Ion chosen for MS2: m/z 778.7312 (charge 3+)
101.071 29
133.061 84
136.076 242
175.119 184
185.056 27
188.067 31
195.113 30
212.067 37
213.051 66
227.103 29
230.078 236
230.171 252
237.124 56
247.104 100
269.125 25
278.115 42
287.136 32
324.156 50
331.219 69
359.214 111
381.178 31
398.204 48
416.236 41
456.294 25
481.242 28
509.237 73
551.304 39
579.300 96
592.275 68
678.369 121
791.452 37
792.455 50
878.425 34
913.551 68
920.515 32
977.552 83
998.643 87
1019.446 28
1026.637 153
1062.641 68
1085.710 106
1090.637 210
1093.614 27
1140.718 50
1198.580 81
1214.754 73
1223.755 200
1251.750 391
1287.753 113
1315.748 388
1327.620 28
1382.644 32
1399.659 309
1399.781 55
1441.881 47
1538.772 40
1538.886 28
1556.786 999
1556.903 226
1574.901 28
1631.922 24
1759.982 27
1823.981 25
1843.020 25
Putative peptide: (+229.16)-ENM(+15.99)K(+229.16)LPQPPEGQTYNN
Assignment confidence: 90%
Modifications: a TMT 6/10/11-plex tag on the N-terminus, oxidation on M3 and a TMT 6/10/11-plex tag on K4
Monoisotopic mass: 2333.1727 Da
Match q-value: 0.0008
Protein: Ubiquitin-conjugating enzyme E2 variant 2 (UBE2V2, Q15819)
Residues: 130-145
Species: Homo sapiens
Neutral mass: 2333.172 Da
Explained peaks: imm Q = 101.071; y1 = 133.061; imm Y = 136.076; y2-17 = 230.078; whole tag = 230.171; y2 = 247.104; internal-GQT-18 = 269.125; internal-GQT = 287.136; internal-PPE = 324.156; a1 = 331.219; b1 = 359.214; internal-PPEG = 381.178; internal-PPEGQ = 509.237; b4-64 = 913.551; b4 = 977.552; y9 = 1019.446; b5-64 = 1026.637; a5 = 1062.641; b5 = 1090.637; b7-64 = 1251.750; a7 = 1287.753; b7 = 1315.748; b10-64 = 1574.901; b11-64 = 1631.922; b12-64 = 1759.982; b12 = 1823.981

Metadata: The sample was taken from Homo sapiens. The sample: strain: iPSC line with NKX2-1 GFP and SFTPC tdTomato reporters; material: iPSC-derived alveolar epithelial type 2 cells; genotype: doxycycline-inducible KRAS G12D in AAVS1; extract: whole proteome; tmt mix: doxycycline vs vehicle. Digestion enzyme: trypsin. Source instrument: Q Exactive HF-X. Charge deconvolution was applied to those fragments whose charge was readable.